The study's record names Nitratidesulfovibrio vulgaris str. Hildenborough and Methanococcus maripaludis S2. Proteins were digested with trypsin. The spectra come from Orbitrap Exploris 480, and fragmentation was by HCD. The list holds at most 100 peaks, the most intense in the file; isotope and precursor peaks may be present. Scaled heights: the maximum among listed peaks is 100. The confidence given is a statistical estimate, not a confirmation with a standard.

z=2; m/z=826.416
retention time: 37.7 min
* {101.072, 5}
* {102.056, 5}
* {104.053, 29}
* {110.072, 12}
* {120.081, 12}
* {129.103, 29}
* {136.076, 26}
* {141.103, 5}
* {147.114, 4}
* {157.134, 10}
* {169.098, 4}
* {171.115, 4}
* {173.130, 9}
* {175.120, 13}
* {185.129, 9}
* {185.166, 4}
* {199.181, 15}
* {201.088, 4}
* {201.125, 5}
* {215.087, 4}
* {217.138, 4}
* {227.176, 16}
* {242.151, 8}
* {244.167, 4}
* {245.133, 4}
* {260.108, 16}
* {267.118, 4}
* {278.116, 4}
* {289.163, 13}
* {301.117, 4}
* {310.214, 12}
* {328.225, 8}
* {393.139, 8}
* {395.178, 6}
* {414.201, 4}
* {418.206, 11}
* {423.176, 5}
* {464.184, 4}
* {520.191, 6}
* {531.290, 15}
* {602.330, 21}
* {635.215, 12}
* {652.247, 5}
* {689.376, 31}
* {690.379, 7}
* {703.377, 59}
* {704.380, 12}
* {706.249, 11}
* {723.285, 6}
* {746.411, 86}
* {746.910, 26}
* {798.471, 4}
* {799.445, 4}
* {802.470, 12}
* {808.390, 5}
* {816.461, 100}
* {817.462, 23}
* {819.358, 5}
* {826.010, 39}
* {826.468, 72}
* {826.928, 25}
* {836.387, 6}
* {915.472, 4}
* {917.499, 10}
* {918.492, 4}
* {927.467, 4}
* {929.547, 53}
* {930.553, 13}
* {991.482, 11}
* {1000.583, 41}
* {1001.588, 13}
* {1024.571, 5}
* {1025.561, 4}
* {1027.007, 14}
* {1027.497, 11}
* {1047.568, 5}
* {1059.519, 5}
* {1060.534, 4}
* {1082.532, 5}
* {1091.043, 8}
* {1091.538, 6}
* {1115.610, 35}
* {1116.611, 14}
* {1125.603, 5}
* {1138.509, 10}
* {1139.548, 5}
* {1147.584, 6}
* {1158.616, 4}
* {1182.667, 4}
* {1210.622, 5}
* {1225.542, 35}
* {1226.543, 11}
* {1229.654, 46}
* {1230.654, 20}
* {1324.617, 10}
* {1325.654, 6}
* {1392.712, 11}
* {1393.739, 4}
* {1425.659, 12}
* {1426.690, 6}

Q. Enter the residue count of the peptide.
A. 15 residues in total.

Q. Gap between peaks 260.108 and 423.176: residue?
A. That is a gap of 163.068, so it matches tyrosine (Y) (residue mass 163.063).

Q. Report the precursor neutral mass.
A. Subtract 1.00728 from the m/z and multiply the result by 2: 1650.817 Da.

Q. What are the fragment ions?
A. [(101.072, "a2"), (102.056, "Imm-E"), (104.053, "Imm-M"), (136.076, "Imm-Y"), (157.134, "internal AI-CO"), (175.120, "y1"), (185.129, "internal AI"), (199.181, "internal II-CO"), (227.176, "internal II"), (260.108, "b3"), (278.116, "internal YN"), (289.163, "y2"), (301.117, "internal NDA"), (310.214, "internal IIT-H2O"), (328.225, "internal IIT"), (395.178, "a4"), (414.201, "internal NDAI"), (418.206, "y3"), (423.176, "b4"), (520.191, "b5-NH3"), (531.290, "y4"), (602.330, "y5"), (635.215, "b6-NH3"), (652.247, "b6"), (703.377, "y6"), (704.380, "y6 isotope"), (706.249, "b7-NH3"), (723.285, "b7"), (816.461, "y7"), (817.462, "y7 isotope"), (929.547, "y8"), (930.553, "y8 isotope"), (1000.583, "y9"), (1001.588, "y9 isotope"), (1115.610, "y10"), (1116.611, "y10 isotope"), (1229.654, "y11"), (1230.654, "y11 isotope"), (1392.712, "y12")]

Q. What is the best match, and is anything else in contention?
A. AGMYNDAIITALENR (very strong, 99%)